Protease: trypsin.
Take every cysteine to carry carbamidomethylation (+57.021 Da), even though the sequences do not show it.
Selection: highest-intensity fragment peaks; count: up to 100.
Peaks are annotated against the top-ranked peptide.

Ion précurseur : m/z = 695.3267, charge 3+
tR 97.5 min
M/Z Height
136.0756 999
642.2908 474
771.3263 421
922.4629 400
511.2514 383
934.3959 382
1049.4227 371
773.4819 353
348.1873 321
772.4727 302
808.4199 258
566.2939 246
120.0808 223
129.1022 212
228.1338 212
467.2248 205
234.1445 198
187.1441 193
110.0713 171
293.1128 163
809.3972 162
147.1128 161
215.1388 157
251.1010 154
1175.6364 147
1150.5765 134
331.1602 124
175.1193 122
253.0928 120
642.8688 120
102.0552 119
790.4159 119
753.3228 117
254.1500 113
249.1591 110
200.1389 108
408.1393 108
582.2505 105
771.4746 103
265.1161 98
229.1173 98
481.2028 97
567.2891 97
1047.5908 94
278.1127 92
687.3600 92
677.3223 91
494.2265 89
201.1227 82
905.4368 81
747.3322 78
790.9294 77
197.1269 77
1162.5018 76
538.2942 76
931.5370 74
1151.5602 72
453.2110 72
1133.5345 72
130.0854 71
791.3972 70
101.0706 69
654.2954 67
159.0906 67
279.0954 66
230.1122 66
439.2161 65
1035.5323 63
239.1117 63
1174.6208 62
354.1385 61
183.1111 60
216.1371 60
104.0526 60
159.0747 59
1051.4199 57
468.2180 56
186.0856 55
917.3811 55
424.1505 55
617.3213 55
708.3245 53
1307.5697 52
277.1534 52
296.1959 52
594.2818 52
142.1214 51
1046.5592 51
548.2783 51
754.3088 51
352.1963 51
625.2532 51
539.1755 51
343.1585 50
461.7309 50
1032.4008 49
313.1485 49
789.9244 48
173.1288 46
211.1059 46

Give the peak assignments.
Y immonium 136.0756
y5 642.2908
y6 771.3263
b8 922.4629
y4 511.2514
y7 934.3959
y8 1049.4227
y3 348.1873
b7 808.4199
b5 566.2939
y1-H2O 129.1022
internal-LN 228.1338
b4 467.2248
y2 234.1445
a2 187.1441
H immonium 110.0713
internal-YE 293.1128
y1 147.1128
b2 215.1388
internal-DY-CO 251.1010
b10 1150.5765
y3-NH3 331.1602
internal-HD 253.0928
E immonium 102.0552
b7-H2O 790.4159
y6-H2O 753.3228
internal-LN-CO 200.1389
internal-DYE 408.1393
internal-YE-CO 265.1161
internal-VE 229.1173
internal-HDVE 481.2028
internal-YN 278.1127
b6-H2O 677.3223
y4-NH3 494.2265
internal-VE-CO 201.1227
b8-NH3 905.4368
b2-H2O 197.1269
y9 1162.5018
a5 538.2942
internal-THDV 453.2110
y1-NH3 130.0854
internal-DY 279.0954
internal-TH 239.1117
internal-THD 354.1385
y2-H2O 216.1371
M immonium 104.0526
internal-YEM 424.1505
b5-H2O 548.2783
y6-NH3 754.3088
b3 352.1963
internal-NLD 343.1585
b8++ 461.7309
y8-NH3 1032.4008
internal-VE-H2O 211.1059

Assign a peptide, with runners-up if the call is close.
LTHDVELNLDYEMYNSK, high

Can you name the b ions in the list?
b2, b3, b4, b5, b7, b8 and b10.

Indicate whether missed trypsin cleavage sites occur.
Count: 0.

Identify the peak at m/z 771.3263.
m/z 771.3263 is due to y6, that is, the last 6 residues (EMYNSK), charge 1+.